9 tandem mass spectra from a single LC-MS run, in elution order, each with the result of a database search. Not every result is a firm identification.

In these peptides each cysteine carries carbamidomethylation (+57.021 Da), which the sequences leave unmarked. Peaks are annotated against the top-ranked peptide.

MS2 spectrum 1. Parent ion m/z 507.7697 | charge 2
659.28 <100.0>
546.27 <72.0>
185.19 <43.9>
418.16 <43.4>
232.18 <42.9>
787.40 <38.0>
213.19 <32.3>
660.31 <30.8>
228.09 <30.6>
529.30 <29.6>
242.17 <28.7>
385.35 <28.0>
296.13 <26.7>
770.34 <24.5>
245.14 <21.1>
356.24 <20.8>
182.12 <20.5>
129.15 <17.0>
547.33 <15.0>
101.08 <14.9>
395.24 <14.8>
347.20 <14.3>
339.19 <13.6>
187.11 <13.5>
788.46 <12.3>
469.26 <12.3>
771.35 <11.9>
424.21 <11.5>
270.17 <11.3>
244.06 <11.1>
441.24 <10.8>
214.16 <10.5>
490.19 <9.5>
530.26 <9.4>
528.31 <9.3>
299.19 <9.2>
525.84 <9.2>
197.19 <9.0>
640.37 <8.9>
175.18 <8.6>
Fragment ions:
175.18: y1+
232.18: y2+
347.20: y3+
418.16: y4+
546.27: y5+
659.28: y6+
787.40: y7+
228.09: b3+
356.24: b4+
469.26: b5+
770.34: y7-NH3+
339.19: b4-NH3+
441.24: a5+
640.37: a7+
547.33: y5+ isotope
660.31: y6+ isotope
771.35: y7-NH3+ isotope
788.46: y7+ isotope
Sequence: GGLQLQAN(+0.98)GR
Confidence: very strong, 99%

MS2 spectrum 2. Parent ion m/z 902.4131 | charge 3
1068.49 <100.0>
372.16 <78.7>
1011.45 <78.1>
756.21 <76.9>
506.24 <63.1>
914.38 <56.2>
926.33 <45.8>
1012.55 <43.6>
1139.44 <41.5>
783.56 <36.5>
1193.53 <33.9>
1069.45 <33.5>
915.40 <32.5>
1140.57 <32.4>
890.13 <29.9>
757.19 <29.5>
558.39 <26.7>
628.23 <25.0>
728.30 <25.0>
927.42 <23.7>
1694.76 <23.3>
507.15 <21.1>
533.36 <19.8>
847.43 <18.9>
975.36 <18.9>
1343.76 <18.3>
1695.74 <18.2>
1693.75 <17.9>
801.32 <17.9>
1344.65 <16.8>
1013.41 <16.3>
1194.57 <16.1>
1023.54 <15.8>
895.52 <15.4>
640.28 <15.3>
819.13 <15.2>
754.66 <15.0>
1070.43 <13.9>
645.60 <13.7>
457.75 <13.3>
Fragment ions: none
Sequence: unknown

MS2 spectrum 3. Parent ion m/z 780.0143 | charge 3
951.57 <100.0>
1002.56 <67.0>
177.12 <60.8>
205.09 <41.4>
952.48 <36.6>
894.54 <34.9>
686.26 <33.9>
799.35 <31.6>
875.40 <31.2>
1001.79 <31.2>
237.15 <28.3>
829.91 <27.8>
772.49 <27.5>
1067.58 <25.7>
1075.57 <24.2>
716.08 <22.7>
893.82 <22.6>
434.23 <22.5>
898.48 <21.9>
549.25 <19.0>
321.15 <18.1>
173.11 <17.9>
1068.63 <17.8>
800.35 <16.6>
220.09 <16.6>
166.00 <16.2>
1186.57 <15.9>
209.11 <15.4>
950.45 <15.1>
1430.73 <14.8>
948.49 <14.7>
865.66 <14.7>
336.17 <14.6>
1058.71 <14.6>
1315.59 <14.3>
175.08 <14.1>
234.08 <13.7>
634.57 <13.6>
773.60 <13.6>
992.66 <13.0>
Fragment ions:
175.08: y1+
434.23: y3+
549.25: y4+
686.26: y5+
799.35: y6+
898.48: y7+
1186.57: y9+
1315.59: y10+
1430.73: y11+
716.08: y11++
772.49: y12++
829.91: y13++
865.66: y14++
893.82: y15++
951.57: y16++
634.57: y16+++
1001.79: y17++
1067.58: y18++
205.09: b2+
336.17: b3+
1002.56: b18++
1058.71: y18-H2O++
177.12: a2+
800.35: y6+ isotope
Sequence: GFMTN(+0.98)GADIDECKVIHDVCR
Confidence: strong, 90%

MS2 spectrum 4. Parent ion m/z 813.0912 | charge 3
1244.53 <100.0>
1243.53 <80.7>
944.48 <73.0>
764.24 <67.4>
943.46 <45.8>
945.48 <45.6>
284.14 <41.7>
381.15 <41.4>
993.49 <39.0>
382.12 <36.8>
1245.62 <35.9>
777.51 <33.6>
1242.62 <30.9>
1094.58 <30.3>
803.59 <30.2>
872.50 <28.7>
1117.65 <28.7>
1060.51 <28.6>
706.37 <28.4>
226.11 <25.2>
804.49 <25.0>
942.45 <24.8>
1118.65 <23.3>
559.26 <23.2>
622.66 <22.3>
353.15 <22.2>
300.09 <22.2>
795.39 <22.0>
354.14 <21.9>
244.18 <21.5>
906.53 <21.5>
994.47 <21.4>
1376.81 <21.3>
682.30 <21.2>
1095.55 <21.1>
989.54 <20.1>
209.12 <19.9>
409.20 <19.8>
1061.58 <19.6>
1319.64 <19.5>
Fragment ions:
706.37: y6+
777.51: y7+
906.53: y8+
993.49: y9+
1094.58: y10+
1319.64: y12+
1376.81: y13+
209.12: b2+
226.11: b4++
803.59: b9+
989.54: b11+
1060.51: b12+
1117.65: b13+
559.26: y5+ or b13++
872.50: b10-H2O+ or y18-H2O++
994.47: y9+ isotope
1061.58: b12+ isotope
1095.55: y10+ isotope
1118.65: b13+ isotope
Sequence: AHLQGPAGASVAGPQTSEAFAITVR at M+1
Confidence: strong, 85%

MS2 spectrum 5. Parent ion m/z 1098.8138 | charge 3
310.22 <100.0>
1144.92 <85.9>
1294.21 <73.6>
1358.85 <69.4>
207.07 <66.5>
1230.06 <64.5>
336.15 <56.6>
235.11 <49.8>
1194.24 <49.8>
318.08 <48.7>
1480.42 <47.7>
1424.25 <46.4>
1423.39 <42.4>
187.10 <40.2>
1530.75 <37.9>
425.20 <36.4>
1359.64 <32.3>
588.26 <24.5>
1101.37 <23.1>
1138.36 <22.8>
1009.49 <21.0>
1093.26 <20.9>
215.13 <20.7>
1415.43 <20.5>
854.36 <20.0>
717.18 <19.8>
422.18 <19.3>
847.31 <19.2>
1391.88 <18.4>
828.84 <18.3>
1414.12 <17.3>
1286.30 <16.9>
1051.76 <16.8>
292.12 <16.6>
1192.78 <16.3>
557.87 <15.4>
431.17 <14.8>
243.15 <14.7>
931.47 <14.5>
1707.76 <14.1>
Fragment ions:
310.22: y2+
425.20: y3+
588.26: y4+
717.18: y5+
1009.49: y7+
1138.36: y8+
1051.76: y15++
1101.37: y16++
1144.92: y17++
1194.24: y18++
1230.06: y19++
1294.21: y20++
1358.85: y21++
1423.39: y22++
1480.42: y23++
1530.75: y24++
235.11: b2+
336.15: b3+
292.12: y2-H2O+
318.08: b3-H2O+
431.17: b4-H2O+
207.07: a2+
1707.76: a15+
Sequence: AYTLEEEAVSVQ(+0.98)REEEYEEYEEYDYK
Confidence: moderate, 65%
Next best: AYTLEEEAVSVQREEEYEEYEEYDYK at M+1 [very weak, 20%]

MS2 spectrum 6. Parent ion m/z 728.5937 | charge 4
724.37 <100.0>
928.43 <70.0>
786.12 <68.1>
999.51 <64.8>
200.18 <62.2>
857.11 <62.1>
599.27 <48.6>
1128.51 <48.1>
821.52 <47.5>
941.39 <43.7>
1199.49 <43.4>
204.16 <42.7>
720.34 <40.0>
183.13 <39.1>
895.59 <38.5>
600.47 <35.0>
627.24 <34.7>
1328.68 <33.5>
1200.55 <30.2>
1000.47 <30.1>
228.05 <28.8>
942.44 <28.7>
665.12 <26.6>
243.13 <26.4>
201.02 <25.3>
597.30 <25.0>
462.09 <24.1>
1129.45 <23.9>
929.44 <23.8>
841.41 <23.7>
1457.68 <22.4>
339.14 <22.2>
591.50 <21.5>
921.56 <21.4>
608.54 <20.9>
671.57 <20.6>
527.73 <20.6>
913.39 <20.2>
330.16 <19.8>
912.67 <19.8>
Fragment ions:
204.16: y2+
462.09: y4+
599.27: y5+
841.41: y7+
928.43: y8+
999.51: y9+
1128.51: y10+
1199.49: y11+
1328.68: y12+
665.12: y12++
1457.68: y13+
786.12: y14++
821.52: y15++
671.57: b12++
857.11: b15++
527.73: b9-H2O++
724.37: parent-H2O++++
929.44: y8+ isotope
1000.47: y9+ isotope
1129.45: y10+ isotope
1200.55: y11+ isotope
Sequence: QLEAEKMELQ(-17.03)SALEEAEASLEHEEGK
Confidence: weak, 55%
Next best: Q(-17.03)LEAEKMELQSALEEAEASLEHEEGK [very weak, 10%]

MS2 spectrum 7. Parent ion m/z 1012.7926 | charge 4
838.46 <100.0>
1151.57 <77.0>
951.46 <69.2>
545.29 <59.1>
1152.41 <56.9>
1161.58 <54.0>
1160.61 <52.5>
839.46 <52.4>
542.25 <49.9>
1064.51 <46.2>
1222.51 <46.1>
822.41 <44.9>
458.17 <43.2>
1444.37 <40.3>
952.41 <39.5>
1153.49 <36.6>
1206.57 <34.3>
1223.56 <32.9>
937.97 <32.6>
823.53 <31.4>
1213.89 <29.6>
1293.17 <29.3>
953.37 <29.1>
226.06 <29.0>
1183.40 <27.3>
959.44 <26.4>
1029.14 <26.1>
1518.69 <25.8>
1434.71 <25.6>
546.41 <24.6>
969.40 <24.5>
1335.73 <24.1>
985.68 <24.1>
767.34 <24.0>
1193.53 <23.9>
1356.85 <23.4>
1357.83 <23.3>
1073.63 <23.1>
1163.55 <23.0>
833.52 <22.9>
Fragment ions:
458.17: y4+
545.29: y5+
822.41: y7+
951.46: y8+
1064.51: y9+
1151.57: y10+
1222.51: y11+
1335.73: y12+
1434.71: y13+
1029.14: y19++
1444.37: y26++
542.25: b6+
767.34: b9+
838.46: b10+
1160.61: b13+
1356.85: b27++
1163.55: y33-H2O+++ or y33-NH3+++
546.41: y5+ isotope
839.46: b10+ isotope
952.41: y8+ isotope
1152.41: y10+ isotope
1223.56: y11+ isotope
Sequence: VKATAAPAGAPPQPQDLEFTKLPNGLVIASLENYSPVSR at M+1
Confidence: weak, 55%
Next best: VKATAAPAGAPPQPQDLEFTKLPN(+0.98)GLVIASLENYSPVSR [very weak, 20%]; VKATAAPAGAPPQ(+0.98)PQDLEFTKLPNGLVIASLENYSPVSR [very weak, 10%]

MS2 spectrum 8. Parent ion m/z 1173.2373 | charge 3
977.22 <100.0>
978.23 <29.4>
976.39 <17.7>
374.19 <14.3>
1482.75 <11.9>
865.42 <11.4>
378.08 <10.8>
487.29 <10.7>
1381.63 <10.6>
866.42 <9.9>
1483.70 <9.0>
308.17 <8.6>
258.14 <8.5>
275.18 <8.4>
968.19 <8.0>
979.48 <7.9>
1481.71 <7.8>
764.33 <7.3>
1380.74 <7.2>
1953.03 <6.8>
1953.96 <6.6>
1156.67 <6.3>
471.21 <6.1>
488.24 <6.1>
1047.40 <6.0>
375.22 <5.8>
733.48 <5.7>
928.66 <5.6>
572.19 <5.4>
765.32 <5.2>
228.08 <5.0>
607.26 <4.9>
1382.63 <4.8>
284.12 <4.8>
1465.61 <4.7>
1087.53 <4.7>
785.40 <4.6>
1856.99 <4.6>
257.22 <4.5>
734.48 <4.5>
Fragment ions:
275.18: y2+
374.19: y3+
487.29: y4+
866.42: y7+
979.48: y8+
1381.63: y12+
1482.75: y13+
928.66: y16++
1953.03: y17+
977.22: y17++
378.08: b3+
764.33: b7+
257.22: y2-H2O+
258.14: y2-NH3+
1465.61: y13-NH3+
968.19: y17-H2O++
1047.40: b10-H2O+
607.26: a6+
1382.63: y12+ isotope
1483.70: y13+ isotope
1953.96: y17+ isotope
Sequence: FDDVSAESITLSWNPPLYTGGCQITN(+0.98)YIVQK
Confidence: weak, 40%
Next best: FDDVSAESITLSWNPPLYTGGCQITNYIVQK at M+1 [very weak, 35%]; FDDVSAESITLSWNPPLYTGGCQ(+0.98)ITNYIVQK [very weak, 5%]

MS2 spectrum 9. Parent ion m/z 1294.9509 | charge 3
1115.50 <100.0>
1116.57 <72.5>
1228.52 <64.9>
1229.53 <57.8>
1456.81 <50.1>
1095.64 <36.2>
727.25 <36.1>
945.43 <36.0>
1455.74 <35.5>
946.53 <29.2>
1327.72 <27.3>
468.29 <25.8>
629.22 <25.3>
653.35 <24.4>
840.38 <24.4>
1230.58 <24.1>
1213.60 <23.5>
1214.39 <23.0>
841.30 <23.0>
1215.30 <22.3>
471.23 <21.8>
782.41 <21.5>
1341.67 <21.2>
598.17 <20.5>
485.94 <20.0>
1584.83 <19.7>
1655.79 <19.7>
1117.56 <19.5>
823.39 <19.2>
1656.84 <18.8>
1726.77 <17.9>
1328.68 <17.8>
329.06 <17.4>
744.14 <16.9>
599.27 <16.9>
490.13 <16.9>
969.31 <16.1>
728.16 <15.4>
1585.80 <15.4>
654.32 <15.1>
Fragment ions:
490.13: y4+
653.35: y5+
782.41: y6+
945.43: y7+
1115.50: y9+
1228.52: y10+
1455.74: y13+
1584.83: y14+
1655.79: y15+
1726.77: y16+
1213.60: y23++
598.17: b5+
727.25: b6+
840.38: b7+
1341.67: b12+
1456.81: b13+
468.29: b4-NH3+
823.39: b7-NH3+
1095.64: b10-H2O+
1327.72: y11+ or b26++
728.16: b6+ isotope
1116.57: y9+ isotope
1229.53: y10+ isotope
1585.80: y14+ isotope
1656.84: y15+ isotope
Sequence: QIQDLELSSVEVDPCGDAQAAAEGAVLGLYEYDDLK at M+1
Confidence: strong, 90%

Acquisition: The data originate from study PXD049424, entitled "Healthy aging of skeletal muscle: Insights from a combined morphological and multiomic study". The sample was obtained from Homo sapiens. Conditions of this sample: material: skeletal muscle biopsy; clinical group: healthy (no neuromuscular disorder); extract: whole tissue protein lysate, tryptic digest. Protease used: trypsin. Acquisition: HCD on Orbitrap Fusion Lumos. The fragment scans are low resolution (about ±0.5 m/z).